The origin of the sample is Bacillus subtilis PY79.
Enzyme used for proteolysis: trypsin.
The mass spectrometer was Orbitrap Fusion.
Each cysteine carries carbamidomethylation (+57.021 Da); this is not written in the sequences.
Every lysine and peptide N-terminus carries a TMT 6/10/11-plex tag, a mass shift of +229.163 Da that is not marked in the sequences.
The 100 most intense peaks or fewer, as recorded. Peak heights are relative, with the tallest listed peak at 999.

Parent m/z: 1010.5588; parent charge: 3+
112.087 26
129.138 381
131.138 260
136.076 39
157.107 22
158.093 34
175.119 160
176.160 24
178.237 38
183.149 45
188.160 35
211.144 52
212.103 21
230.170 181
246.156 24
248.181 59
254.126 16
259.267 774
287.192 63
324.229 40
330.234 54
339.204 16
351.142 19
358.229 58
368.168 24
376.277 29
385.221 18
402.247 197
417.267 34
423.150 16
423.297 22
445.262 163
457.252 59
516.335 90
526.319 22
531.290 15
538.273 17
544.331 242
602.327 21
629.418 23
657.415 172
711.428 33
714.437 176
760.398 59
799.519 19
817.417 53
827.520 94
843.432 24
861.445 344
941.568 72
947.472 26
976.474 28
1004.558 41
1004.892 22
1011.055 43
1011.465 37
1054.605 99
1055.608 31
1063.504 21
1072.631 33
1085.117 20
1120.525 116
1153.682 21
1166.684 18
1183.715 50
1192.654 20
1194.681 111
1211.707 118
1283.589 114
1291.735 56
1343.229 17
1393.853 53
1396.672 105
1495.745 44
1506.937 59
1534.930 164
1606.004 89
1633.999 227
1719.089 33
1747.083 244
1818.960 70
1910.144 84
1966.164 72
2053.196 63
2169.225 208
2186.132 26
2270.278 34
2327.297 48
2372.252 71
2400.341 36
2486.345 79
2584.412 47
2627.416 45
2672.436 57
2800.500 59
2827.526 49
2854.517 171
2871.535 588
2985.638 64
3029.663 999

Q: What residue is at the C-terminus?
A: It is arginine (R).

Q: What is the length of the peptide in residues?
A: A total of 28 residues.

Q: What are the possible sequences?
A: GASVIGLNNRPLLVLYGSDTGTAEGVAR (prob. 99%)

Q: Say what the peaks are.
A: 112.09 is imm(R-NH3), 129.14 is reporter, 131.14 is reporter, 136.08 is imm(Y), 157.11 is y1-H2O, 158.09 is y1-NH3, 175.12 is y1, 183.15 is int PL-CO, 211.14 is int PL, 230.17 is whole tag, 246.16 is y2, 287.19 is b1, 324.23 is int PLL, 330.23 is a2, 358.23 is b2, 385.22 is y4-NH3, 402.25 is y4, 417.27 is a3, 423.15 is int YGSD, 423.30 is int PLLV, 445.26 is b3, 516.34 is a4, 526.32 is b4-H2O, 531.29 is y5, 544.33 is b4, 602.33 is y6, 629.42 is a5, 657.42 is b5, 711.43 is b12(2+), 714.44 is b6, 760.40 is y8, 827.52 is b7, 843.43 is y9-H2O, 861.45 is y9, 941.57 is b8, 976.47 is y10, 1004.56 is parent-H2O(3+), 1004.89 is parent-H2O(3+) M+1, 1063.50 is y11, 1085.12 is b19(2+), 1120.53 is y12, 1183.72 is a10, 1194.68 is b10-NH3, 1211.71 is b10, 1283.59 is y13, 1291.74 is b11-NH3, 1343.23 is b25(2+), 1396.67 is y14, 1495.75 is y15, 1506.94 is a13, 1534.93 is b13, 1606.00 is a14, 1634.00 is b14, 1719.09 is a15, 1747.08 is b15, 1818.96 is y18, 1910.14 is b16, 2169.23 is b19, 2186.13 is y21-NH3, 2270.28 is b20, 2327.30 is b21, 2486.35 is y24, 2672.44 is y26, 3029.66 is parent

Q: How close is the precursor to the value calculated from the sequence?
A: With a calculated m/z of 1010.5576, the error comes to +1.2 ppm.